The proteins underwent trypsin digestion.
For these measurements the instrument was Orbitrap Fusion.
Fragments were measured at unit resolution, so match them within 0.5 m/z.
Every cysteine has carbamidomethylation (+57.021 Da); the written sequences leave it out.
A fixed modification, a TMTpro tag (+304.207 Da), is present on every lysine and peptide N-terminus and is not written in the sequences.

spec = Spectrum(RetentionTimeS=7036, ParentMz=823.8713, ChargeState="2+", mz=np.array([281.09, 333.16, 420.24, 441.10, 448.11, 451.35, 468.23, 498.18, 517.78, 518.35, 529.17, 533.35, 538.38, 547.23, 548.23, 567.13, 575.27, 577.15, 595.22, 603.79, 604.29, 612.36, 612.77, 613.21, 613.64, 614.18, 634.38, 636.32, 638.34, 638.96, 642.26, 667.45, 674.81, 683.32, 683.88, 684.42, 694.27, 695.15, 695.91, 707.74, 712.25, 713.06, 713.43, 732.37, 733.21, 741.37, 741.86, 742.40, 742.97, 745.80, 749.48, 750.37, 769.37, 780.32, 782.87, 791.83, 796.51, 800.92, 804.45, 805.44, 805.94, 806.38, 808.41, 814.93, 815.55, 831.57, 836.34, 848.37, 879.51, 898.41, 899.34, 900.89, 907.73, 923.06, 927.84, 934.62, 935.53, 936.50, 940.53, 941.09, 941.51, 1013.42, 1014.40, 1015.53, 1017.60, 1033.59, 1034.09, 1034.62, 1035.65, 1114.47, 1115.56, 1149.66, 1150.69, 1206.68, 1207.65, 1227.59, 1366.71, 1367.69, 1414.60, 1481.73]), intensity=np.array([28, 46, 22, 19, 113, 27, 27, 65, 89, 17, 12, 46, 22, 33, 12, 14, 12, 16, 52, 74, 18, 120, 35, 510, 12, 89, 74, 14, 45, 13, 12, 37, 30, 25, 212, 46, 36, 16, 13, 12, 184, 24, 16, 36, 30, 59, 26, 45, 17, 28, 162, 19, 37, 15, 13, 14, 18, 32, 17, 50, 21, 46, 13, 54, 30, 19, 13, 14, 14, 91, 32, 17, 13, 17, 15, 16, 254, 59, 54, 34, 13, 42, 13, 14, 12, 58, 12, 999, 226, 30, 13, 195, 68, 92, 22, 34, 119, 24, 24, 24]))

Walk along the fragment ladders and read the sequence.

From precursor m/z 823.8713 and charge 2+, the neutral mass comes to 1645.728 Da.

Stepping through the y ions from the C-terminus, beginning from water plus a proton (19.018):
y2 281.09: +262.07 = possibly D + F, or D + M(+15.99), or M + M, or V + Y (order not shown)
y4 498.18: +217.09 = possibly C(+57.02) + G (order not shown)
y5 613.21: +115.03 = D
y6 712.25: +99.04 = V
y7 898.41: +186.16 = W
y8 1013.42: +115.01 = D
y9 1114.47: +101.05 = T
y10 1227.59: +113.12 = L/I
Subtract the last y ion from the whole peptide (MH+): 419.15 = D with the terminal +304.21

For the b series, read from the N-terminus and start from a proton (1.007):
b1 420.24: +419.23 = D with the terminal +304.21
b2 533.35: +113.11 = L/I
b3 634.38: +101.03 = T
b4 749.48: +115.10 = D
b5 935.53: +186.05 = W
b6 1034.62: +99.09 = V
b7 1149.66: +115.04 = D
b8 1206.68: +57.02 = G
b9 1366.71: +160.03 = C(+57.02)
b10 1481.73: +115.02 = D
Subtracting water and the last b ion from MH+: 146.99 = F

The peptide comes out as DLTDWVDGCDF, calculated mass 1645.725 Da. The steps do not tell L from I, so the letters chosen there are not shown by the ladders.

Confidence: high, 99%
Labelled peaks: 281.09 y2+; 498.18 y4+; 613.21 y5+; 712.25 y6+; 898.41 y7+; 1013.42 y8+; 1114.47 y9+; 1227.59 y10+; 420.24 b1+; 533.35 b2+; 634.38 b3+; 749.48 b4+; 935.53 b5+; 1034.62 b6+; 1149.66 b7+; 1206.68 b8+; 1366.71 b9+; 1481.73 b10+; 595.22 y5-H2O+; 694.27 y6-H2O+; 814.93 parent-H2O++; 695.15 y6-H2O+ isotope; 713.06 y6+ isotope; 750.37 b4+ isotope; 899.34 y7+ isotope; 936.50 b5+ isotope; 1014.40 y8+ isotope; 1035.65 b6+ isotope; 1115.56 y9+ isotope; 1150.69 b7+ isotope; 1207.65 b8+ isotope; 1367.69 b9+ isotope